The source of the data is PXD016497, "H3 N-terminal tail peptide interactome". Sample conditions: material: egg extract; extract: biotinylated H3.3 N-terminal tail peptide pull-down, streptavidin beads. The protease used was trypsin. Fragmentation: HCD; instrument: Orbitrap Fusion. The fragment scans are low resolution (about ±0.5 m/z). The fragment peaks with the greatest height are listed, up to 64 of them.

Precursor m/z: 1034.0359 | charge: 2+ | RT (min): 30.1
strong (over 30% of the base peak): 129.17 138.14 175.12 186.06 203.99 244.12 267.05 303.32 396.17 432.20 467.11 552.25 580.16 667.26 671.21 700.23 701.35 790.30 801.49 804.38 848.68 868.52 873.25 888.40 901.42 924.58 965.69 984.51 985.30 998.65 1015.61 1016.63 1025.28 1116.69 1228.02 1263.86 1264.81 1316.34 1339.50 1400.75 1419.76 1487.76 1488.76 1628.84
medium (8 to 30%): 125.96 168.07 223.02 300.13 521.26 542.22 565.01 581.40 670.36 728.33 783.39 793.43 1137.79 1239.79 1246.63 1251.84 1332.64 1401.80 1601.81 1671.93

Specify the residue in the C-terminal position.
Arginine (R).

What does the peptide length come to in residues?
A total of 18 residues.

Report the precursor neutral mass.
It is 2066.057 Da, since (m/z − 1.00728) × 2 gives that value.

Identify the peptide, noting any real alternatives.
HEEAISHFTQSVGVIEKR (confidence 99%)

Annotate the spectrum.
175.12 y1+, 303.32 y2+, 432.20 y3+, 1015.61 y9+, 1116.69 y10+, 1263.86 y11+, 1400.75 y12+, 1487.76 y13+, 1671.93 y15+, 901.42 y16++, 965.69 y17++, 267.05 b2+, 396.17 b3+, 467.11 b4+, 580.16 b5+, 667.26 b6+, 804.38 b7+, 783.39 y7-NH3+, 1246.63 y11-NH3+, 552.25 a5+, 1025.28 precursor-H2O++, 1264.81 y11+ iso1, 1401.80 y12+ iso1, 1488.76 y13+ iso1

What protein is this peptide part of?
Uncharacterized protein LOC734974 isoform X1 (nasp.L, A0A8J0V3J4), residues 422 to 439; number of other genes with the same peptide: 1.

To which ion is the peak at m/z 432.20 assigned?
m/z 432.20 = y3+; the last 3 residues (EKR), charge 1+.